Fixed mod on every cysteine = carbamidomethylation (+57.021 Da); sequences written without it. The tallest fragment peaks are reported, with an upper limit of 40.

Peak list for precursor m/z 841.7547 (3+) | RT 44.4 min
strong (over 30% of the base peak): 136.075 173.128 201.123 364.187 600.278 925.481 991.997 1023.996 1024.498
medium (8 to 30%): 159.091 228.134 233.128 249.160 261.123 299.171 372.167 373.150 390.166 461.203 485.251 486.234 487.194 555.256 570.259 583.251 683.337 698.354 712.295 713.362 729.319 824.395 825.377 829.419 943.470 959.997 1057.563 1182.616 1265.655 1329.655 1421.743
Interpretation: TVYLPYEATGVM(+15.99)GSIGGIKEM(+15.99)FK - 90%
Modified residues: oxidation on M12 and oxidation on M21
Molecular formula: C114H179N25O35S2
Calculated monoisotopic mass: 2522.2437 Da
Observed mass: 2522.242 Da
Fragment ions: 136.075 = Y immonium; 173.128 = a2+; 201.123 = b2+; 228.134 = internal IGG; 233.128 = internal PY-CO; 261.123 = internal PY; 364.187 = b3+; 390.166 = internal PYE; 461.203 = internal PYEA; 570.259 = y4+; 698.354 = y5+; 829.419 = y16++; 925.481 = y8+; 991.997 = y19-CH4SO++; 1023.996 = y19++; 1024.498 = y19++ isotope; 1182.616 = y11+; 1265.655 = y12-CH4SO+; 1329.655 = y12+; 1421.743 = y14-CH4SO+

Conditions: The sample was prepared from Prevotella intermedia ATCC 25611 = DSM 20706. Sample details: strain: ATCC 25611. Protease: trypsin. Run on Orbitrap Fusion Lumos.